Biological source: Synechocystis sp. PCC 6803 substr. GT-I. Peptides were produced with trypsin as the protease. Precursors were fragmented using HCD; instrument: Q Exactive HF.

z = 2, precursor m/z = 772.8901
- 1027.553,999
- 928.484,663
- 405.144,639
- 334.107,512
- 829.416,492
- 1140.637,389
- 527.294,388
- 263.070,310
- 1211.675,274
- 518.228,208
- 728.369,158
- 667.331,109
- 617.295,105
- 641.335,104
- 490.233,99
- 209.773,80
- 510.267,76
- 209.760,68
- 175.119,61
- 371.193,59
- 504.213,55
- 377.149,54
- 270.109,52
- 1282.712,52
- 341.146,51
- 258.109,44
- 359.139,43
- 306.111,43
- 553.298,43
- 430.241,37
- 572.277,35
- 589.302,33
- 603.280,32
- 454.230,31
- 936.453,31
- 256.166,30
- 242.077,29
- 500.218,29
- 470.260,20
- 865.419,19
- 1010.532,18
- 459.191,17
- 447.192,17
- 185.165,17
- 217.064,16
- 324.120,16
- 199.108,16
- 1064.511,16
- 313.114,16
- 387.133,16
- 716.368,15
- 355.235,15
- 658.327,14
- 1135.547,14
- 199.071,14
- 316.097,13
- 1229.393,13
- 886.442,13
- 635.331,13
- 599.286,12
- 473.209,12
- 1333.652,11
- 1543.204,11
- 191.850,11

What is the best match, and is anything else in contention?
M(+15.99)DAAIVVTSNPPSAR
Estimated confidence: almost certain

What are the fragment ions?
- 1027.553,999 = y10
- 928.484,663 = y9
- 405.144,639 = b4
- 334.107,512 = b3
- 829.416,492 = y8
- 1140.637,389 = y11
- 527.294,388 = y5
- 263.070,310 = b2
- 1211.675,274 = y12
- 518.228,208 = b5
- 728.369,158 = y7
- 667.331,109 = none
- 617.295,105 = b6
- 641.335,104 = y6
- 490.233,99 = a5
- 209.773,80 = none
- 510.267,76 = y5-NH3
- 209.760,68 = none
- 175.119,61 = y1
- 371.193,59 = int DAAI
- 504.213,55 = none
- 377.149,54 = a4
- 270.109,52 = b3-CH4SO
- 1282.712,52 = y13
- 341.146,51 = b4-CH4SO
- 258.109,44 = int DAA
- 359.139,43 = none
- 306.111,43 = a3
- 553.298,43 = b6-CH4SO
- 430.241,37 = y4
- 572.277,35 = none
- 589.302,33 = a6
- 603.280,32 = none
- 454.230,31 = b5-CH4SO
- 936.453,31 = none
- 256.166,30 = int AAI
- 242.077,29 = none
- 500.218,29 = b5-H2O
- 470.260,20 = none
- 865.419,19 = none
- 1010.532,18 = y10-NH3
- 459.191,17 = none
- 447.192,17 = none
- 185.165,17 = none
- 217.064,16 = none
- 324.120,16 = none
- 199.108,16 = none
- 1064.511,16 = none
- 313.114,16 = none
- 387.133,16 = b4-H2O
- 716.368,15 = b7
- 355.235,15 = int AAIV
- 658.327,14 = none
- 1135.547,14 = none
- 199.071,14 = b2-CH4SO
- 316.097,13 = b3-H2O
- 1229.393,13 = none
- 886.442,13 = b9-H2O
- 635.331,13 = none
- 599.286,12 = b6-H2O
- 473.209,12 = none
- 1333.652,11 = none
- 1543.204,11 = none
- 191.850,11 = none
Further peaks fit a co-eluting peptide: VIPTAQATNLTM(+15.99)NR/2 at m/z 773.41, with y7 = 865.419 | y8 = 936.453 | y9 = 1064.511 | y10 = 1135.547 | y12 = 1333.652